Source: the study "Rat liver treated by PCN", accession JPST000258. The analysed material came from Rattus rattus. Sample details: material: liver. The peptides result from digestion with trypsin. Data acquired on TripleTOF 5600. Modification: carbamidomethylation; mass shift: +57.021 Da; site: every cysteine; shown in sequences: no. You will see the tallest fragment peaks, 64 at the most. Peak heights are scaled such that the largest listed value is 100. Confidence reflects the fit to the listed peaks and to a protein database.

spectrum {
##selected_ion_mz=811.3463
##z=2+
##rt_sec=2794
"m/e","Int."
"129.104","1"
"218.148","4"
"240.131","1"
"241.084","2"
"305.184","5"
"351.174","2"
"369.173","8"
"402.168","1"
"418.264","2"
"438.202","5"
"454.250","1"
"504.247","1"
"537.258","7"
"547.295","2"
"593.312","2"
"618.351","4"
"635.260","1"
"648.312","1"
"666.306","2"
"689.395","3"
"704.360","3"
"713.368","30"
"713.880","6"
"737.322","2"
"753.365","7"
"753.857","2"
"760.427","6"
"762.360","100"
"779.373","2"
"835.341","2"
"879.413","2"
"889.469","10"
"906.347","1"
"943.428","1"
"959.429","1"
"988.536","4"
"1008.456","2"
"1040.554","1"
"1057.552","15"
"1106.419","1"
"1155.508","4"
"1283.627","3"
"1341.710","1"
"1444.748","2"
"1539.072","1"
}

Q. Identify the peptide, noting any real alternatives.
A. [Acetyl]-S[Phospho]EKS[Phospho]VEAAAELSAK - secure, 98%

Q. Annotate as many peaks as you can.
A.
762.36  precursor-H3PO4 2+
1057.55  y11-H3PO4
889.47  y9
369.17  b3-H3PO4
760.43  y8
305.18  y3
618.35  y6
218.15  y2
988.54  y10
1283.63  y12
689.40  y7
418.26  y4
835.34  b7-H3PO4
241.08  b2-H3PO4
129.10  y1-H2O
906.35  b8-H3PO4
635.26  b5-H3PO4

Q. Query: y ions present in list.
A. y2, y3, y4, y6, y7, y8, y9, y10 and y12.

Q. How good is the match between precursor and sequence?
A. The deviation from the calculated m/z of 811.3415 is +5.9 ppm.